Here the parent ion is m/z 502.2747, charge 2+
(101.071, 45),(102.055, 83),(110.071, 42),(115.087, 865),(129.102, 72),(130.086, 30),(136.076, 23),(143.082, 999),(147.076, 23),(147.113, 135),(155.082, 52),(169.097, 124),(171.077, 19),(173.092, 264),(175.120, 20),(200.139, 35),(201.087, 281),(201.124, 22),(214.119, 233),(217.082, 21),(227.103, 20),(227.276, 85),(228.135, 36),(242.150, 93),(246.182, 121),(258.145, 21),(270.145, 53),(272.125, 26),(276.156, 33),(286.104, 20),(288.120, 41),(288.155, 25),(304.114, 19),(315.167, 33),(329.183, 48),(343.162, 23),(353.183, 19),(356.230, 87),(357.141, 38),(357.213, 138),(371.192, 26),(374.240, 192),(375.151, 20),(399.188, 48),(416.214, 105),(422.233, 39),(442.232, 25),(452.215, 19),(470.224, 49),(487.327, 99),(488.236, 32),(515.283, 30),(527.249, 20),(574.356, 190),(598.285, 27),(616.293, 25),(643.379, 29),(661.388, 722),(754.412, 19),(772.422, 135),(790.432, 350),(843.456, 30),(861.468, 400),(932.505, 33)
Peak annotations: 101.071 = Imm-Q | 102.055 = Imm-E | 115.087 = a2 | 129.102 = y1-H2O | 130.086 = y1-NH3 | 143.082 = b2 | 147.113 = y1 | 173.092 = internal-AE-CO | 200.139 = internal-QV-CO | 201.087 = internal-AE | 201.124 = internal-SI | 214.119 = b3 | 217.082 = internal-ES | 228.135 = internal-QV | 242.150 = internal-IQ | 246.182 = y2 | 270.145 = internal-SSI-H2O | 272.125 = internal-AAE | 286.104 = internal-ESS-H2O | 288.120 = internal-AES | 288.155 = internal-SSI | 304.114 = internal-ESS | 315.167 = a4 | 329.183 = internal-SIQ | 343.162 = b4 | 356.230 = y3-H2O | 357.213 = y3-NH3 | 374.240 = y3 | 375.151 = internal-AESS | 416.214 = internal-SSIQ | 422.233 = y8-H2O^2 | 487.327 = y4 | 574.356 = y5 | 643.379 = y6-H2O | 661.388 = y6 | 772.422 = y7-H2O | 790.432 = y7 | 843.456 = y8-H2O | 861.468 = y8 | 932.505 = y9
Proposed peptide: AAAESSIQVK
Match probability: 0.99
Calculated monoisotopic mass: 1002.5346 Da
Precursor error: +0.3 ppm
Explained intensity: 88%
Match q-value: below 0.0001
Stretches of unproven order: none

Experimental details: Digest: trypsin. Fragmentation technique: HCD.